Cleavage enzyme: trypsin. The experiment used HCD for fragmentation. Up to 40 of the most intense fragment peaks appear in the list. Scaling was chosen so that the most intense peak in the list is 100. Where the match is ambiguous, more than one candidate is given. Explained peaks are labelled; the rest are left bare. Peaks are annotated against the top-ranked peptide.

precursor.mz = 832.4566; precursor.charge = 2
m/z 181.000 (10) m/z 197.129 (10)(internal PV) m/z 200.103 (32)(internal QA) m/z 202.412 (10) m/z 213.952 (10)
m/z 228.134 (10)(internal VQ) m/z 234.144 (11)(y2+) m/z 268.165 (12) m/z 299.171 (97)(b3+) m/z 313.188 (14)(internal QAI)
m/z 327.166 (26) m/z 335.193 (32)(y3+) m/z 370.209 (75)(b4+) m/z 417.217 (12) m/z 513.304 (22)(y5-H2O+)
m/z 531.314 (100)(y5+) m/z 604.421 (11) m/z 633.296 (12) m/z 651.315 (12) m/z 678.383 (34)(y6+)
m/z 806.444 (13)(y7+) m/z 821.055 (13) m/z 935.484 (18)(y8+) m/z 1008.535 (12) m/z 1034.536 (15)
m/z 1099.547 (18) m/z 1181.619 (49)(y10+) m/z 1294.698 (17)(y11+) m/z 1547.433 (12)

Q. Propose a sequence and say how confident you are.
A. AVQAIFVEQFPVTSK
Assignment confidence: 99%

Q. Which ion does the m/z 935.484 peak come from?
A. m/z 935.484 = y8+; the last 8 residues (EQFPVTSK), charge 1+.

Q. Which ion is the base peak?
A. The peak at m/z 531.314 is the ion y5+, which here means the last 5 residues (PVTSK), charge 1+.

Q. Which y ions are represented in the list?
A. y2, y3, y5, y6, y7, y8, y10 and y11.